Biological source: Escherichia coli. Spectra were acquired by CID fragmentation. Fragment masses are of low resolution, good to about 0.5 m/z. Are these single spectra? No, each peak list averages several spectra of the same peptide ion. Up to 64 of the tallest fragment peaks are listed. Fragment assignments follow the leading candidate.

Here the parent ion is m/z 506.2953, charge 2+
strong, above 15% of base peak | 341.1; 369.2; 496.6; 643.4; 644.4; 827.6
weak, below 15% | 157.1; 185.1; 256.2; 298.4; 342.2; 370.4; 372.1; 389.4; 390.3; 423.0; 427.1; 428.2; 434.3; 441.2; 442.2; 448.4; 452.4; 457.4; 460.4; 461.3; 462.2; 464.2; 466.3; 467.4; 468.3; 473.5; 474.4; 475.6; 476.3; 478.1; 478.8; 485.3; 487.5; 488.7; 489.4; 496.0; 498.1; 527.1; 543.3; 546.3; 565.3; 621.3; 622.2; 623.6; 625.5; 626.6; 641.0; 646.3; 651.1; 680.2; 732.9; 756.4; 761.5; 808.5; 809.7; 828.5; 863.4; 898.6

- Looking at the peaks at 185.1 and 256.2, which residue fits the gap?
  The gap comes to 71.1. The residue that fits is alanine (A), residue mass 71.0.

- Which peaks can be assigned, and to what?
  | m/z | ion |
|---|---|
| 643.4 | y7 |
| 756.4 | y8 |
| 827.6 | y9 |
| 898.6 | y10 |
| 185.1 | b2 |
| 256.2 | b3 |
| 369.2 | b4 |
| 466.3 | b5 |
| 621.3 | b7-NH3 |
| 370.4 | b4 isotope |
| 467.4 | b5 isotope |
| 644.4 | y7 isotope |
| 828.5 | y9 isotope |

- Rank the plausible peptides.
  IAAIPGDGIGK
Conf.: confident
Could also be: n/a

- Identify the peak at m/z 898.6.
  m/z 898.6: y10, the last 10 residues (AAIPGDGIGK), charge 1+.

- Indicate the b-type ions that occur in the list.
  b2, b3, b4 and b5.

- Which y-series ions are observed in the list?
  y7, y8, y9 and y10.

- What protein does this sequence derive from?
  D-malate dehydrogenase [decarboxylating] (dmlA, P76251), residues 7 to 17.